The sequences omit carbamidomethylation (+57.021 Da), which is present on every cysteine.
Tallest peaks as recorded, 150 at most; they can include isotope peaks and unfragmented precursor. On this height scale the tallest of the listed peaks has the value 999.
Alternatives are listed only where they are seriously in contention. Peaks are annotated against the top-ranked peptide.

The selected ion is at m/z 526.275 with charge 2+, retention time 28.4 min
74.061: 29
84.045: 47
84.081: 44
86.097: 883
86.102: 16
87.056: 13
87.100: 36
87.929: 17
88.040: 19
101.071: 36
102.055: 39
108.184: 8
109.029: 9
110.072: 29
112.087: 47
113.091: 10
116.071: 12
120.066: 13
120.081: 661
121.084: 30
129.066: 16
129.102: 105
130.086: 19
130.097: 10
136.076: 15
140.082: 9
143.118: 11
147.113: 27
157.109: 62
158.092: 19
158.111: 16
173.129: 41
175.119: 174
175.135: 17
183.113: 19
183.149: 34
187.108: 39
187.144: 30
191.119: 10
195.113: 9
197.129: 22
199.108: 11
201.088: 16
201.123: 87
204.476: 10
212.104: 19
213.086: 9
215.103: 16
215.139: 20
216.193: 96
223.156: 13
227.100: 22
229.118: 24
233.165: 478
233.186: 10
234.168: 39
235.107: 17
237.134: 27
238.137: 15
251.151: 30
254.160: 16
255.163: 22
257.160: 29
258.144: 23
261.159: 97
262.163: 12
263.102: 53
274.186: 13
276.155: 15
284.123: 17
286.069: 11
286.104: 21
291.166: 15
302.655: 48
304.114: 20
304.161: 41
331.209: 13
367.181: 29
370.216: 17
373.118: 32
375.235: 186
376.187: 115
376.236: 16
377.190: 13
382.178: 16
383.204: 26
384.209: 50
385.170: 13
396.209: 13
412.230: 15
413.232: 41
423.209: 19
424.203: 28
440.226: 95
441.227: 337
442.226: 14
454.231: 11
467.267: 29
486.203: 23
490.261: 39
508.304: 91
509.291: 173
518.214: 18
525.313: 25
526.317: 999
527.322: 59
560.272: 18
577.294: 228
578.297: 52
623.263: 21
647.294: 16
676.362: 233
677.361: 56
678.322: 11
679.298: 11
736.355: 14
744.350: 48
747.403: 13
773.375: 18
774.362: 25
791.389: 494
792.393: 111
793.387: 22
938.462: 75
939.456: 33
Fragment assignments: y1 (175.119), y2 (274.186), y3 (375.235), y4 (490.261), y5 (577.294), y6 (676.362), y7 (791.389), y8 (938.462), b2 (261.159), b3 (376.187), y1-18 (157.109), y1-17 (158.092), y2-17 (257.160), y5-17 (560.272), y7-18 (773.375), y7-17 (774.362), a2 (233.165), int TV-28 (173.129), int TV-18 (183.113), int VS (187.108), int TV (201.123), int DV (215.103), int FD-28 (235.107), int FD (263.102), int SDT-18 (286.104), int SDT (304.114), imm T (74.061), imm L/I (86.097), imm D (88.040), imm R-17 (112.087), imm F (120.081), imm L/I 13C (87.100), imm R-17 13C (113.091), imm F 13C (121.084), y1-18 13C (158.111), a2 13C (234.168), b2 13C (262.163), y3 13C (376.236), b3 13C (377.190), y5 13C (578.297), y6 13C (677.361), y7 13C (792.393)
Sequence: LFDVSDTVR, probability 99%
Molecular formula: C46H74N12O16 | From protein: Spectrin beta chain (EmuJ_000849000, A0A068YF82) | Species: Echinococcus multilocularis | Precursor neutral mass: 1050.535 Da

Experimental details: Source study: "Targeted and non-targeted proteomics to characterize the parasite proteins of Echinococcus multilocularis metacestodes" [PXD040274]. Taxonomy: Echinococcus multilocularis. The digest was prepared with trypsin. The technique used to fragment the peptides was HCD.